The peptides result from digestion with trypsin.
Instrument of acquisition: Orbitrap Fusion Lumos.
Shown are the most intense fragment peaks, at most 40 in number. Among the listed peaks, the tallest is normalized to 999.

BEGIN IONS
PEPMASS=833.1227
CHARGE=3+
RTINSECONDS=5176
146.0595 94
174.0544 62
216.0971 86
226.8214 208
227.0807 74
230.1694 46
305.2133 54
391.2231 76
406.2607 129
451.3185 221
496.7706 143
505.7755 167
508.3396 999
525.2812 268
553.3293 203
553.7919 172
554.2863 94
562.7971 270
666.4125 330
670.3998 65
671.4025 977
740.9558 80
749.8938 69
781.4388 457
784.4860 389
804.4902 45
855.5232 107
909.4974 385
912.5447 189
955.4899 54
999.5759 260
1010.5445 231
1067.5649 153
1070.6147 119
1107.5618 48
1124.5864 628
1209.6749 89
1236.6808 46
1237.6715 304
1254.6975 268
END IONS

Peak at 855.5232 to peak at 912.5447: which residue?
With a residue mass of 57.0215, glycine (G) matches the gap of 57.0215.

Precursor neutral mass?
The expression (m/z − 1.00728) × 3 evaluates to 2496.346 Da.

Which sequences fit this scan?
[+304.2071]-TFLDQTGGLW[+3.9949]ASGALYGK[+304.2071] - 90%

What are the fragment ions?
451.3185 -> y(1), 508.3396 -> y(2), 671.4025 -> y(3), 784.4860 -> y(4), 855.5232 -> y(5), 912.5447 -> y(6), 999.5759 -> y(7), 1070.6147 -> y(8), 406.2607 -> b(1), 553.3293 -> b(2), 666.4125 -> b(3), 781.4388 -> b(4), 909.4974 -> b(5), 1010.5445 -> b(6), 1067.5649 -> b(7), 1124.5864 -> b(8), 1237.6715 -> b(9), 1107.5618 -> b(8)-NH3, 1209.6749 -> a(9), 216.0971 -> int TGG, 305.2133 -> intact tag